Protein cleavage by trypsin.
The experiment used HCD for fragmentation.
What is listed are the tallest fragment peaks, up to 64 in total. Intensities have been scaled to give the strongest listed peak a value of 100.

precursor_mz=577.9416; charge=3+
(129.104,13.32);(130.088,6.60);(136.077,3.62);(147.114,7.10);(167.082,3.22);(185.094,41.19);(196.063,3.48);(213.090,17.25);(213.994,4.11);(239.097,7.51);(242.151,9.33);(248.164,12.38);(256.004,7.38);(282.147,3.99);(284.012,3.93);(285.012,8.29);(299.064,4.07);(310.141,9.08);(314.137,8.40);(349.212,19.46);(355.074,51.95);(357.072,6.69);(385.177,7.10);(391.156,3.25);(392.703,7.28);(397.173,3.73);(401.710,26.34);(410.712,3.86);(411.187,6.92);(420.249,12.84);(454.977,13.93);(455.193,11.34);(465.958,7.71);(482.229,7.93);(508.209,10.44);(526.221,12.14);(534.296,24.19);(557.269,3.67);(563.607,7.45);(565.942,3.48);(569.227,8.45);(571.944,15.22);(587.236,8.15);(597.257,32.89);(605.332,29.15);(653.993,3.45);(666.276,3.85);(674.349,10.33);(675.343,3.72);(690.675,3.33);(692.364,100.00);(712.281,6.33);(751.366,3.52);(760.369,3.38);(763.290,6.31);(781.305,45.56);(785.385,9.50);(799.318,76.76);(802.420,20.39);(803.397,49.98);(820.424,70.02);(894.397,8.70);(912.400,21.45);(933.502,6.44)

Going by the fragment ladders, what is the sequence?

The neutral mass of the precursor (m/z 577.9416, 3+) is 1730.803 Da.

y fragments, read from the C-terminus, starting with one water and one proton (19.018):
y1 147.114: +128.096 = K
y2 248.164: +101.050 = T
y3 349.212: +101.048 = T
y4 420.249: +71.037 = A
y5 534.296: +114.047 = N
y6 605.332: +71.036 = A
y7 692.364: +87.032 = S
y8 820.424: +128.060 = Q
y9 933.502: +113.078 = L/I
MH+ - last y ion: 798.31 = residues left unassigned

b-ion series, N-terminus onward, starting at 1.007 (a proton):
b2 213.090: +212.083 = a mass that would fit D + P
b3 310.141: +97.051 = P
b4 397.173: +87.032 = S
b5 526.221: +129.048 = E
b6 597.257: +71.036 = A
b7 712.281: +115.024 = perhaps D
b8 799.318: +87.037 = S
b9 912.400: +113.082 = L/I

Sequence with mass gaps: [gap 212.083]PSEA[gap 115.024]SLQSANATTK. Each L may be isoleucine.

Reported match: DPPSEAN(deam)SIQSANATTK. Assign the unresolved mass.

DP weighs 212.080, for the gap of 212.083.
N(deam) weighs 115.027, for the gap of 115.024.
Total: 1730.796 Da calculated, 1730.803 Da from the precursor.

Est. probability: 0.99
Peak identities: 129.10: y1-H2O, 130.09: y1-NH3, 147.11: y1, 185.09: a2, 213.09: b2, 242.15: internal-IQ, 248.16: y2, 282.15: a3, 310.14: b3, 314.14: internal-PSE, 349.21: y3, 385.18: internal-PSEA, 397.17: b4, 401.71: y8-H2O^2, 410.71: y8^2, 420.25: y4, 482.23: internal-PPSEA, 508.21: b5-H2O, 526.22: b5, 534.30: y5, 571.94: prec-H2O^3, 587.24: internal-PSEAN(deam)S, 597.26: b6, 605.33: y6, 674.35: y7-H2O, 675.34: y7-NH3, 692.36: y7, 712.28: b7, 751.37: y15-H2O^2, 760.37: y15^2, 781.31: b8-H2O, 799.32: b8, 802.42: y8-H2O, 803.40: y8-NH3, 820.42: y8, 894.40: b9-H2O, 912.40: b9, 933.50: y9